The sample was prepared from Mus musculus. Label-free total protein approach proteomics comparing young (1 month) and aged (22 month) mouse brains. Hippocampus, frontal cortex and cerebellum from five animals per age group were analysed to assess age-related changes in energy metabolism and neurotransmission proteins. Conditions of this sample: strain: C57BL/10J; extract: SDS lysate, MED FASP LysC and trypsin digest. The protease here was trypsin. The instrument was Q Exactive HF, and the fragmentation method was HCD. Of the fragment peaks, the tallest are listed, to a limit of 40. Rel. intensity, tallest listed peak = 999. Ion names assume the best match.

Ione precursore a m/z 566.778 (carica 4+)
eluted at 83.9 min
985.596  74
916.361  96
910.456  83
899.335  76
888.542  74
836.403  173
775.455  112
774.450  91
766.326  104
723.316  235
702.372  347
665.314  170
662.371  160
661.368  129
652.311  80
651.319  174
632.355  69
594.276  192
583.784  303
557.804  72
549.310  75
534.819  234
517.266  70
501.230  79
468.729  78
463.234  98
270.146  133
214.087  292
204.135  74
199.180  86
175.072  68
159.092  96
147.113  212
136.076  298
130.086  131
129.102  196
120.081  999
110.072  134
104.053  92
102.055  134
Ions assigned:
m/z 147.113: y(1)
m/z 463.234: y(4)
m/z 594.276: y(5)
m/z 723.316: y(6)
m/z 836.403: y(7)
m/z 175.072: b(2)
m/z 583.784: b(11)(2+)
m/z 665.314: b(12)(2+)
m/z 129.102: y(1)-H2O
m/z 130.086: y(1)-NH3
m/z 270.146: b(3)-H2O
m/z 517.266: b(10)-H2O(2+)
m/z 102.055: immonium E
m/z 104.053: immonium M
m/z 110.072: immonium H
m/z 120.081: immonium F
m/z 136.076: immonium Y
Sequence: SSLLGFHTHADYVLEMNMAK (highly likely)
Modifications: none
Molecular formula: C100H154N26O30S2
Calculated monoisotopic mass: 2263.0766 Da
Intensity explained: 57%
Protein's organism: Mus musculus
Precursor neutral mass: 2263.083 Da